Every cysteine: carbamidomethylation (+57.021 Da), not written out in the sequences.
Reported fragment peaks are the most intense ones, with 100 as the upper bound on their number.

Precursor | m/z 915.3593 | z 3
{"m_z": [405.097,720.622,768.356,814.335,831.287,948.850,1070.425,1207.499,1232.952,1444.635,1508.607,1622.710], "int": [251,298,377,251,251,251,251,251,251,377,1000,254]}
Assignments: 1508.607 y12, 768.356 y6-CH4SO, 831.287 b7-NH3, 1070.425 y17++, 1207.499 y9
Assignment: TCEDVNECDIPGFCSQHCVNM(ox)R, 0.55; alternatively other, 0.45
Precursor neutral mass: 2743.056 Da

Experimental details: Taxonomy: Mus musculus. Liver and kidney membrane fractions (crude and plasma membrane), digested and analysed on a TripleTOF 5600 in information-dependent acquisition mode. Sample details: material: kidney. The sample was digested using trypsin. The experiment used TripleTOF 5600 as its mass spectrometer.